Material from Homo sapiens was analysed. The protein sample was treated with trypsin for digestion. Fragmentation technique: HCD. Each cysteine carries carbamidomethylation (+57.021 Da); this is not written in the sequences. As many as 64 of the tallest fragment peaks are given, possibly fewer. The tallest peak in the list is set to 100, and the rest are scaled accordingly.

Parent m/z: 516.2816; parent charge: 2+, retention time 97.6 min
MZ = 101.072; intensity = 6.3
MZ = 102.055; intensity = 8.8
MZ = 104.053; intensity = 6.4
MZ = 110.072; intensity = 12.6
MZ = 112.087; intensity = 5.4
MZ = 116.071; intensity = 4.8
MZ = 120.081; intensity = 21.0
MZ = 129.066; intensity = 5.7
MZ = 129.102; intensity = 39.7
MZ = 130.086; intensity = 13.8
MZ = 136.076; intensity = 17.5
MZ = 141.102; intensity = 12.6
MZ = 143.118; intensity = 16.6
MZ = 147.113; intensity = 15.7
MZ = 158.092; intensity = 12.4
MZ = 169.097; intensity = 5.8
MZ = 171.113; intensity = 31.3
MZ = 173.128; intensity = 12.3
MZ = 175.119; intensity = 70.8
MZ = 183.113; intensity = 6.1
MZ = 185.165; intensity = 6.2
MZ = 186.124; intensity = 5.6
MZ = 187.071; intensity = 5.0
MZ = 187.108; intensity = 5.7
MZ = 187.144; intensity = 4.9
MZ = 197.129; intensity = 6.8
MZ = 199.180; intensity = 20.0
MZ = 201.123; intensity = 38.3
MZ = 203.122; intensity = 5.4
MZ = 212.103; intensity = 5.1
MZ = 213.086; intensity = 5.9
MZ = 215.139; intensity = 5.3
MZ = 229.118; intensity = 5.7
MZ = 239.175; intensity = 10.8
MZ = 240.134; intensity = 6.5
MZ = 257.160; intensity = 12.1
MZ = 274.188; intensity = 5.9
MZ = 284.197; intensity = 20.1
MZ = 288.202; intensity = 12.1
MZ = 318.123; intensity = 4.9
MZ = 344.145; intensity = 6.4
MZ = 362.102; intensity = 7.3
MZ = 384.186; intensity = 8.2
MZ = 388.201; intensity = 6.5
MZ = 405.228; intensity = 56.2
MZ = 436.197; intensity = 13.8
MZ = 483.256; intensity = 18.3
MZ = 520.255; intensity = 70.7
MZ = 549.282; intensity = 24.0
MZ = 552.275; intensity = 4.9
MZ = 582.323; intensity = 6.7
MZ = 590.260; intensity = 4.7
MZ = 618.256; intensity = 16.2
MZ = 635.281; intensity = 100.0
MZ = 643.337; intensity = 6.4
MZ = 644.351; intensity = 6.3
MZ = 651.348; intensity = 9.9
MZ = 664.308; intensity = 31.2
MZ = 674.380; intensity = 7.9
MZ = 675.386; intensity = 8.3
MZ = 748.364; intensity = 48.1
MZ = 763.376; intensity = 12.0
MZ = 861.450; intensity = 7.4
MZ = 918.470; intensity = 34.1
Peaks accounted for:
175.12 → y1
274.19 → y2
405.23 → y3
520.26 → y4
635.28 → y5
748.36 → y6
861.45 → y7
918.47 → y8
171.11 → b2
284.20 → b3
158.09 → y1-NH3
257.16 → y2-NH3
388.20 → y3-NH3
618.26 → y5-NH3
143.12 → a2
201.12 → int(IN[Deamidated]-CO)
229.12 → int(IN[Deamidated])
344.15 → int(IN[Deamidated]D)
362.10 → int(N[Deamidated]DM)
104.05 → immonium M
112.09 → immonium R-NH3
Assignment: IGLIN[Deamidated]DMVR [very strong, 99%]
Mods: deamidation on N5 | Chemical formula: C44H78N12O14S | Bond coverage: 8 of 8 | Protein's organism: Homo sapiens | Observed mass: 1030.549 Da